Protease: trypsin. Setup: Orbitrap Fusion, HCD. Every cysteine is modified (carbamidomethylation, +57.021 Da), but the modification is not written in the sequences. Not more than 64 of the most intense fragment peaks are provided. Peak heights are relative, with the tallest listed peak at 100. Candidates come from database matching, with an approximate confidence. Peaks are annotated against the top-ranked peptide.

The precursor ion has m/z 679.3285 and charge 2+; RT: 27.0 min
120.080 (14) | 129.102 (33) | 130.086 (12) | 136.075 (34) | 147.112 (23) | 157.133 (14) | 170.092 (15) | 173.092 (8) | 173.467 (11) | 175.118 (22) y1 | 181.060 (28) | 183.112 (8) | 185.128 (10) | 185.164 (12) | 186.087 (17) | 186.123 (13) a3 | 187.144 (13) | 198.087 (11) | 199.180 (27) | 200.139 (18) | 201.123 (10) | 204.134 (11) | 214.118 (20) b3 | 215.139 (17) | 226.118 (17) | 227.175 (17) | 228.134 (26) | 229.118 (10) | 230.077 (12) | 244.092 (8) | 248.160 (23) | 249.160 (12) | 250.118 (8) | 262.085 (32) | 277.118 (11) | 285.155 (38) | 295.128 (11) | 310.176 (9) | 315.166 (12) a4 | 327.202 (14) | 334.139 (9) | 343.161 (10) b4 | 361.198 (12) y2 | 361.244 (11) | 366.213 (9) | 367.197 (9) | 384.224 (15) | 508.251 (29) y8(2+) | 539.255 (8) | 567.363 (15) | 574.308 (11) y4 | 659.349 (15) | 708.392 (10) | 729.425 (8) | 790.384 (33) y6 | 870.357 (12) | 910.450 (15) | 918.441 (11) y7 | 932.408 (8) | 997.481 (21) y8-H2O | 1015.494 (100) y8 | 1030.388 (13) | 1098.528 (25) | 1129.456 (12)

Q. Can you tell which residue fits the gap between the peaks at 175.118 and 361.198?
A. Difference 186.080, in line with tryptophan (W) (residue mass 186.079).

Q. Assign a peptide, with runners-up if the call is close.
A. GGVEPQSENVWR (firm)
Further peaks fit a co-eluting peptide: NM[Oxidation]TSSDFAEITK [z=2] - 147.112 is y1, 248.160 is y2, 262.085 is b2, 361.244 is y3, 708.392 is y6, 910.450 is y8, 1098.528 is y10